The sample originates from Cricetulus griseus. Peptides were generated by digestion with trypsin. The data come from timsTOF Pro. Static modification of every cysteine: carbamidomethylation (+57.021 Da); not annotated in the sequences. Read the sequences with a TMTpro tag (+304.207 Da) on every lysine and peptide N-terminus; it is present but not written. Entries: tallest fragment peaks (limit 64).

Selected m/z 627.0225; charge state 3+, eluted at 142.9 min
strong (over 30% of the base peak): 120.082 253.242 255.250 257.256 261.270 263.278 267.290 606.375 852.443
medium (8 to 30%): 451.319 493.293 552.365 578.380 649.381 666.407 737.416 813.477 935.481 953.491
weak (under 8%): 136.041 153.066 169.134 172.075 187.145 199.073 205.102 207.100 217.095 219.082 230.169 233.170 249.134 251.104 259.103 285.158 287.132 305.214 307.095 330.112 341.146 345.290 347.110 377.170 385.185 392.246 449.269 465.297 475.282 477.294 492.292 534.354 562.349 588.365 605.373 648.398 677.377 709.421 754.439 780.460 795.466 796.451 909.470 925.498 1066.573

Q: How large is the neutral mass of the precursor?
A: 1878.046 Da, found by subtracting 1.00728 from the m/z and multiplying the difference by 3.

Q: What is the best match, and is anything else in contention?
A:
- STLMDTLFNTK	0.99

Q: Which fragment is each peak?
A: 120.08 is imm(F) | 305.21 is cleaved tag | 392.25 is b1 | 451.32 is y1 | 465.30 is a2 | 475.28 is b2-H2O | 493.29 is b2 | 534.35 is y2-H2O | 552.37 is y2 | 578.38 is a3 | 588.37 is b3-H2O | 606.38 is b3 | 648.40 is y3-H2O | 649.38 is y3-NH3 | 666.41 is y3 | 709.42 is a4 | 737.42 is b4 | 795.47 is y4-H2O | 796.45 is y4-NH3 | 813.48 is y4 | 852.44 is b5 | 925.50 is a6 | 935.48 is b6-H2O | 953.49 is b6 | 1066.57 is b7

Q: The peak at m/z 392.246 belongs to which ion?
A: The ion at m/z 392.246 is b1, corresponding to the first residue (S), charge 1+.

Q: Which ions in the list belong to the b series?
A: b1, b2, b3, b4, b5, b6 and b7.

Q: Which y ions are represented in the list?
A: y1, y2, y3 and y4.

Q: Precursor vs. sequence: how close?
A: The theoretical m/z is 627.0212, which gives an error of +2.1 ppm.